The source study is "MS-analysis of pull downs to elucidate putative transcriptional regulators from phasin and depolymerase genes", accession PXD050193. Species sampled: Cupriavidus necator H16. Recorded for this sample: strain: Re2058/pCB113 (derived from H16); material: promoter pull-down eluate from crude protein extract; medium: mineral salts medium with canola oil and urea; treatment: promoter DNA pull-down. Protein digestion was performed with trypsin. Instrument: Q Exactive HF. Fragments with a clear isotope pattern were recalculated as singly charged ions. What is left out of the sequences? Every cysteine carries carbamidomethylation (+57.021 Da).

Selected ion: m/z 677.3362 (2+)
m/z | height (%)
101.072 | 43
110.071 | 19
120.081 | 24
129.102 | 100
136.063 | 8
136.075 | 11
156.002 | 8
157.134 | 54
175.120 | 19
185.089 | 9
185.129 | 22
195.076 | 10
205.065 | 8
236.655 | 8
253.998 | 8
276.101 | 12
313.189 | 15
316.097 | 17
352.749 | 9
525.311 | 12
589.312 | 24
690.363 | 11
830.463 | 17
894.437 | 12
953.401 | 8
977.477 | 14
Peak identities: 157.13 = a2, 101.07 = imm(Q), 120.08 = imm(F), 589.31 = y5, 185.13 = b2, 175.12 = y1, 313.19 = b3, 690.36 = y6
Proposed peptides:
1. ALQM(+15.99)GFTGPM(+15.99)LR (very high)
PTMs: oxidation on M4 and oxidation on M10; Calculated monoisotopic mass: 1352.6581 Da; Precursor error: -0.2 ppm; Intensity explained: 42%; Backbone bonds with an ion: 5 of 11; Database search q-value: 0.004; Species: Cupriavidus necator; Order taken from the database: A1-L2, M4-F6, G8-L11